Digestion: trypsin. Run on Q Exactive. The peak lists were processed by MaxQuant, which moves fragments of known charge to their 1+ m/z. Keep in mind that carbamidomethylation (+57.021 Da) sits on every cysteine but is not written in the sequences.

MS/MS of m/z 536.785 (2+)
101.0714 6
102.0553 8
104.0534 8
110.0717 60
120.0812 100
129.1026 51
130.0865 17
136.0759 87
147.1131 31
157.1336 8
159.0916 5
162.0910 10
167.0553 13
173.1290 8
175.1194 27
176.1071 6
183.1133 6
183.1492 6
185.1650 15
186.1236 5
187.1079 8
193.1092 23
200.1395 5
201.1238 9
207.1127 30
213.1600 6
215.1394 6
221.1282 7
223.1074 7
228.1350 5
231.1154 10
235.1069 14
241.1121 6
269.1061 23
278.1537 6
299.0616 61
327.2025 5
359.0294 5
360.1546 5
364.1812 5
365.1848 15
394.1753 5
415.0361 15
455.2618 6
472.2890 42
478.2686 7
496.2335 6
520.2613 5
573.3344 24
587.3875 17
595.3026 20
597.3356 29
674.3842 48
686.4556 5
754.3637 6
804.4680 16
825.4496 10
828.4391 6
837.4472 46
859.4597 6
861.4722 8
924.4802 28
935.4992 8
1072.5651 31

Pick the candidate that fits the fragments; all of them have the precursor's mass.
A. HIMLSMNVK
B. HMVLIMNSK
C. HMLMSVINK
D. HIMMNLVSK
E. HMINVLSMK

E fits best.

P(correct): 0.99
Marked peaks:
104.05 → imm M
110.07 → imm H
129.10 → y1-H2O
130.09 → y1-NH3
147.11 → y1
241.11 → a2
269.11 → b2
278.15 → y2
327.20 → int. INV
364.18 → b3-H2O
365.18 → y3
478.27 → y4
496.23 → b4
595.30 → b5
804.47 → y7
935.50 → y8
1072.57 → precursor